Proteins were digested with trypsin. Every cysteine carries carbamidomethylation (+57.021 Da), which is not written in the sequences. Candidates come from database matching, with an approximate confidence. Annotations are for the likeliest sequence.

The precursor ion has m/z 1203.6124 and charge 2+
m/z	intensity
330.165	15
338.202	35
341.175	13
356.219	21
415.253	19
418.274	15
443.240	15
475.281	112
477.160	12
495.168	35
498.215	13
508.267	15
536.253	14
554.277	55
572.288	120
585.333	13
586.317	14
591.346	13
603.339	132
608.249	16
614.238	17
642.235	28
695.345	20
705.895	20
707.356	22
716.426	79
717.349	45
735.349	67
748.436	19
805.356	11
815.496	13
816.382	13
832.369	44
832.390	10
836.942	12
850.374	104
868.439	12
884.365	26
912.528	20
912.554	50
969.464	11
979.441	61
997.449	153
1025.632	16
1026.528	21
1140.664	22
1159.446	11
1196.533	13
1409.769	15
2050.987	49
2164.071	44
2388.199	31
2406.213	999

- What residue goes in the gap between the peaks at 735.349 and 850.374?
  The match is aspartate (D): gap 115.025, residue mass 115.027.

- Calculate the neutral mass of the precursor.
  M = (m/z − 1.00728) × 2 = 2405.210 Da.

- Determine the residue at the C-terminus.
  K = lysine.

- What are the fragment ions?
  m/z 418.274: y4
m/z 475.281: y5
m/z 603.339: y6
m/z 716.426: y7
m/z 815.496: y8
m/z 912.554: y9
m/z 1025.632: y10
m/z 1140.664: y11
m/z 1409.769: y14
m/z 2050.987: y19
m/z 2164.071: y20
m/z 356.219: b3
m/z 572.288: b5
m/z 735.349: b6
m/z 850.374: b7
m/z 997.449: b8
m/z 585.333: y6-H2O
m/z 586.317: y6-NH3
m/z 338.202: b3-H2O
m/z 554.277: b5-H2O
m/z 717.349: b6-H2O
m/z 832.369: b7-H2O
m/z 979.441: b8-H2O
m/z 707.356: a6
m/z 2406.213: p
m/z 330.165: int. LSE
m/z 495.168: int. SEYD
m/z 498.215: int. PGDDI

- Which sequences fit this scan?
  1. ELLSEYDFPGDDIPVIQGSALK (prob. 90%)

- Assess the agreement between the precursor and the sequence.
  The error is +4.2 ppm relative to the theoretical m/z of 1203.6074.